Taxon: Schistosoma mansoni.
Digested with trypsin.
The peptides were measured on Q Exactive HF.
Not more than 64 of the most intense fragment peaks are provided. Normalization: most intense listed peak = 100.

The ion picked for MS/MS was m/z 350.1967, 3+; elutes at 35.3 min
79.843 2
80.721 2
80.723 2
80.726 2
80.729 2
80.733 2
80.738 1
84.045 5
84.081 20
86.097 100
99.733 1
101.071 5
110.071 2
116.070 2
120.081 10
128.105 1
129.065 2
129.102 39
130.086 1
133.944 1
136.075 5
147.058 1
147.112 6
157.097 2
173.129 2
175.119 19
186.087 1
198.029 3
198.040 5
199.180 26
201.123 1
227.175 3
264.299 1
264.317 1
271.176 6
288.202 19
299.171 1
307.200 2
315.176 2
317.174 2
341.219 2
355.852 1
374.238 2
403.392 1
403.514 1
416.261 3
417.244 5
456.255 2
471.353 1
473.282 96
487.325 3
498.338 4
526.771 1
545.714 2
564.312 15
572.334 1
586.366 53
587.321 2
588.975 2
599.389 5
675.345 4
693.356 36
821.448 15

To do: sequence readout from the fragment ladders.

The 3+ precursor ion, m/z 350.1967, has neutral mass 1047.568 Da.

y series, C-terminal end first, starting from the mass of water plus a proton (19.018):
y1 175.119: +156.101 = R
y2 288.202: +113.083 = L/I
y3 417.244: +129.042 = E
y4 564.312: +147.068 = F
y5 693.356: +129.044 = E
y6 821.448: +128.092 = K
Remainder from the last y ion to MH+: 227.13 = a gap consistent with A + R, or L/I + N, or Q + V

Combined: [227.13]KEFELR. These steps give only the mass of each gap. Any L could be I.

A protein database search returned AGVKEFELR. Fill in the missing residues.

AGV accounts for the 227.13 gap (calc. 227.127).
Calculated mass 1047.571 Da; observed 1047.568 Da.

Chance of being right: 99%
Marked peaks:
m/z 175.119: y1
m/z 288.202: y2
m/z 417.244: y3
m/z 564.312: y4
m/z 693.356: y5
m/z 821.448: y6
m/z 129.065: b2
m/z 271.176: y2-17
m/z 675.345: y5-18
m/z 101.071: a2
m/z 129.102: internal GV-28
m/z 157.097: internal GV
m/z 84.045: imm(E-18)
m/z 84.081: imm(K-17)
m/z 86.097: imm(L/I)
m/z 120.081: imm(F)